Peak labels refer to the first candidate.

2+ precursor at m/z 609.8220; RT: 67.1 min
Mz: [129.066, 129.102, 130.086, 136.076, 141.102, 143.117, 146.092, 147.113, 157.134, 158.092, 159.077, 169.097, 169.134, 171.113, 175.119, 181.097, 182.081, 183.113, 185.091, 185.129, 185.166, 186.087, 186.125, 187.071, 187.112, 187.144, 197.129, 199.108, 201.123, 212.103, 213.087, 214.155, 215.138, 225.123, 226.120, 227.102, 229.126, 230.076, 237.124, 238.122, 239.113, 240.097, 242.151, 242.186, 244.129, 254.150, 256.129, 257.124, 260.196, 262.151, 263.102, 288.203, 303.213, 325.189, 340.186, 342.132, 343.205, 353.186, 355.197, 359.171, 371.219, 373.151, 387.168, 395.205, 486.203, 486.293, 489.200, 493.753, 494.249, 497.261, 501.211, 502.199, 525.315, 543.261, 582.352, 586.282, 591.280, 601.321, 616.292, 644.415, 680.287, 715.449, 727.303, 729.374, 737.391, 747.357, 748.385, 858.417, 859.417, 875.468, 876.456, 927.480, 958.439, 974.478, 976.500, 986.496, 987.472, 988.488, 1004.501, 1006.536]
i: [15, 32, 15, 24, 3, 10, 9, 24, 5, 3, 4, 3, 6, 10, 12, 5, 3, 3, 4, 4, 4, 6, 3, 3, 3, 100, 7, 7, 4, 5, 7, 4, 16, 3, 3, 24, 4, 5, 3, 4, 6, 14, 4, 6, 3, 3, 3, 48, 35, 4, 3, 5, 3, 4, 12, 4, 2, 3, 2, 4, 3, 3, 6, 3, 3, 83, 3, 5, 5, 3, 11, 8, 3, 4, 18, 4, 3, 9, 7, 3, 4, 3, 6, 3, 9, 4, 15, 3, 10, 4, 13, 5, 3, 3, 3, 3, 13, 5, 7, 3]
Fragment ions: 147.113 -> y1; 260.196 -> y2; 486.293 -> y4; 601.321 -> y5; 748.385 -> y6; 876.456 -> y7; 1004.501 -> y8; 215.138 -> b2; 129.102 -> y1-H2O; 130.086 -> y1-NH3; 242.186 -> y2-H2O; 859.417 -> y7-NH3; 986.496 -> y8-H2O; 987.472 -> y8-NH3; 493.753 -> y8-H2O²⁺; 494.249 -> y8-NH3²⁺; 197.129 -> b2-H2O; 325.189 -> b3-H2O; 187.144 -> a2; 185.091 -> internal DP-CO; 199.108 -> internal PE-CO; 213.087 -> internal DP; 214.155 -> internal LQ-CO; 227.102 -> internal PE; 242.151 -> internal LQ; 257.124 -> internal QQ; 263.102 -> internal FD; 340.186 -> internal PEL; 342.132 -> internal DPE; 489.200 -> internal FDPE
Plausible peptides:
#1 TLQQFDPELK 0.99
Matched intensity: 59%; Bond coverage: 7 of 9; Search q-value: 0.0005; Protein match: ABC-type transporter, periplasmic component (Rmet_2122, Q1LLH5); Precursor neutral mass: 1217.629 Da

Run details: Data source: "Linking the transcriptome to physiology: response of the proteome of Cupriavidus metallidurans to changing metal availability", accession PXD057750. The sample is from Cupriavidus metallidurans CH34. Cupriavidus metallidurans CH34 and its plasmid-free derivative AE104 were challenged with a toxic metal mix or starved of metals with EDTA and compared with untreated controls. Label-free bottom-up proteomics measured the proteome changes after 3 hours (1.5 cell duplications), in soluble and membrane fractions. Recorded for this sample: medium: Tris-buffered mineral salt medium with sodium gluconate. The proteins underwent trypsin digestion. Mass spectrometer Orbitrap Exploris 480, fragmentation HCD.